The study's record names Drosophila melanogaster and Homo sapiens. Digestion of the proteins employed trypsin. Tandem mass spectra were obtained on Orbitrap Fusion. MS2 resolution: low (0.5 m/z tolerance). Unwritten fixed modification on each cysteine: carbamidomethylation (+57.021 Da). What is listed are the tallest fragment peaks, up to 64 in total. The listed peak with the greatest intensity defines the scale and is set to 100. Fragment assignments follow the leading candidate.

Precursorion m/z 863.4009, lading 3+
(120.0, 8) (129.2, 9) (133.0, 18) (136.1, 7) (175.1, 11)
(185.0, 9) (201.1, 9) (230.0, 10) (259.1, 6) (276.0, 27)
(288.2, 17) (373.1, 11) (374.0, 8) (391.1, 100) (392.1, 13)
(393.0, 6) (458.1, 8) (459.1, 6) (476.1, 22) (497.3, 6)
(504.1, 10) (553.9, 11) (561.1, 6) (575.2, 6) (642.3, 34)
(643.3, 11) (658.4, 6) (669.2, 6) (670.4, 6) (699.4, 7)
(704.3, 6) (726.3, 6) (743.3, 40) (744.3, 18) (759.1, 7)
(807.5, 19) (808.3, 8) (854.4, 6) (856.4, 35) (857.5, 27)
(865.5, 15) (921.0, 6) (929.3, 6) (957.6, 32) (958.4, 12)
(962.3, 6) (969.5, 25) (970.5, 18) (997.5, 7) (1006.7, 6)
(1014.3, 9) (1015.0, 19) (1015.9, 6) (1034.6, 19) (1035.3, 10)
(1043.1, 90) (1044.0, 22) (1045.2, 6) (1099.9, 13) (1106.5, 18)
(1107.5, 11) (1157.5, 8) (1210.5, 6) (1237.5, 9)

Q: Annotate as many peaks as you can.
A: 175.1 y1, 288.2 y2, 642.3 y5, 743.3 y6, 856.4 y7, 969.5 y8, 1106.5 y9, 553.9 y9 2+, 1237.5 y10, 957.6 y16 2+, 1015.0 y17 2+, 1043.1 y18 2+, 1099.9 y19 2+, 1157.5 y20 2+, 276.0 b2, 391.1 b3, 504.1 b4, 561.1 b5, 373.1 b3-H2O, 133.0 a1, 476.1 a4, 704.3 a7, 136.1 imm Y, 392.1 b3 13C, 643.3 y5 13C, 744.3 y6 13C, 970.5 y8 13C, 1107.5 y9 13C

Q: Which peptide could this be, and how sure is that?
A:
1. CDDIGNGQNYDVMHLITPQELR (confidence 0.99)

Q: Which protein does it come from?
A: Integrator complex subunit 8 (IntS8, A1ZAK1, Drosophila melanogaster), residues 263 to 284.

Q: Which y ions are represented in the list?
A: y1, y2, y5, y6, y7, y8, y9, y10, y16, y17, y18, y19 and y20.

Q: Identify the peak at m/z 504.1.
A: The signal at m/z 504.1 corresponds to b4, namely the first 4 residues (CDDI), charge 1+.

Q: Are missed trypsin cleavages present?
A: None.